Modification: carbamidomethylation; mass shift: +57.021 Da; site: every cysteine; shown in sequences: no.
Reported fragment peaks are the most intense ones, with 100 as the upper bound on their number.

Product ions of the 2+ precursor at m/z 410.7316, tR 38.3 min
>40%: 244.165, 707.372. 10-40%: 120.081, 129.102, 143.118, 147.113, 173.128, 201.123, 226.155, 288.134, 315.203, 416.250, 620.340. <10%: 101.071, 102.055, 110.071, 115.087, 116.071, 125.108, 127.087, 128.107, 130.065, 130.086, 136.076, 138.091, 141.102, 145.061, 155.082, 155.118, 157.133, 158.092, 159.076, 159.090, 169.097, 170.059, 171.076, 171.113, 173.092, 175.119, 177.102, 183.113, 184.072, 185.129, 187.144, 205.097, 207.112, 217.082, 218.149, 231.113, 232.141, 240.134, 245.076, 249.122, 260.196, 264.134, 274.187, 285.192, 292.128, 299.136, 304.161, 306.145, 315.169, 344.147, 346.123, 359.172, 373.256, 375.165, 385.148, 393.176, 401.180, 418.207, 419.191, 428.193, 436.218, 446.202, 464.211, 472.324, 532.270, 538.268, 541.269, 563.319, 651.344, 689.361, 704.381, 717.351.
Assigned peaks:
147.113	y1
244.165	y2
315.203	y3
416.250	y4
563.319	y5
620.340	y6
707.372	y7
201.123	b2
129.102	y1-H2O
130.086	y1-NH3
226.155	y2-H2O
689.361	y7-H2O
183.113	b2-H2O
240.134	b3-H2O
173.128	a2
141.102	AP-CO internal
145.061	SG internal
155.082	TA-H2O internal
169.097	AP internal
173.092	TA internal
177.102	GF-CO internal
205.097	GF internal
231.113	FT-H2O internal
249.122	FT internal
288.134	GFT-H2O internal
292.128	SGF internal
306.145	GFT internal
393.176	SGFT internal
120.081	imm F
Best match: LSGFTAPK (confident, 99%)
Mods: none
Chemical formula: C38H61N9O11
Precursor mass error: -0.5 ppm
Intensity explained: 74%
Bond coverage: 7 of 7
From protein: Uncharacterized protein (D9Q98_008305, A0A9D4TGG3)
Protein's organism: Chlorella vulgaris
Neutral mass: 819.449 Da
Order taken from the database: none

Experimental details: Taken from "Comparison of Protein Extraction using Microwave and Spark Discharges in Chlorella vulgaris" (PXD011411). In terms of species, the sample is from Chlorella vulgaris. Pellets bead-homogenised in TRIS/NaCl/TCEP buffer with CHAPS rinse; acetone precipitation, TCEP reduction, iodoacetamide alkylation, trypsin digestion, C18 stage-tip desalting; nano-LC reversed-phase C18 245 min gradient on Q Exactive, DDA Top10 HCD, label-free. Experimental condition: material: whole cells; treatment: spark discharge; extract: pellet; time: directly processed. Digestion was done with trypsin. Instrument = Q Exactive; fragmentation = HCD.